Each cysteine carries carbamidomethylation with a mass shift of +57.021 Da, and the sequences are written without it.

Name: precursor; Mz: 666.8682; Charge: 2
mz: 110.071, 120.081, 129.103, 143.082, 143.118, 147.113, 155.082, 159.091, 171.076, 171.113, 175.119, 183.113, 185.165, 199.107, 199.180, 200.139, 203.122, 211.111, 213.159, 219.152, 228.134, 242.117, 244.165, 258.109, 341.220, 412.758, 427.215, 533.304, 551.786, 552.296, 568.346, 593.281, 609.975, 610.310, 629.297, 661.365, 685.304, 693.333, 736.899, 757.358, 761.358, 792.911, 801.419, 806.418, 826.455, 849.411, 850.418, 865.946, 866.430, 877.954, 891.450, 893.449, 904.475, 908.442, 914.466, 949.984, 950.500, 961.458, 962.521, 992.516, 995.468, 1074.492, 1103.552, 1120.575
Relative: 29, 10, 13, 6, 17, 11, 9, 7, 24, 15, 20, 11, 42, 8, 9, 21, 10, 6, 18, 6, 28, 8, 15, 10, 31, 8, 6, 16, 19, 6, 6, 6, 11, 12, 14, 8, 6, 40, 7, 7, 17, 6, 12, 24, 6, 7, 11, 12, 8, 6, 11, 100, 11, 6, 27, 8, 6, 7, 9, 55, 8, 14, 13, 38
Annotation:
175.119: y1
533.304: y5
693.333: y6
806.418: y7
893.449: y8
992.516: y9
1120.575: y10
213.159: b2
341.220: b3
1103.552: y10-17
551.786: y10-18^2
185.165: a2
200.139: internal-VQ-28
228.134: internal-VQ
Best hit: LVQVSICSSLAR (99%)
Modifications: only the fixed ones
Calculated monoisotopic mass: 1331.7231 Da
Error: -1.0 ppm
Share of listed intensity explained: 48%
Backbone bonds with an ion: 7 of 11
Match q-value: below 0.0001
Source protein: 3'(2'),5'-bisphosphate nucleotidase 1 (BPNT1, Q3ZCK3)
Protein positions: 53-64
Organism: Bos taurus
Measured neutral mass: 1331.722 Da

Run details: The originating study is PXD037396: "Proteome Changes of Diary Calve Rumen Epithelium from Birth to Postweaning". Sample source (organism): Bos taurus. Sample conditions: strain: Holstein; material: rumen epithelium. Digestion: trypsin. For these measurements the instrument was Q Exactive HF and fragmentation was done by HCD.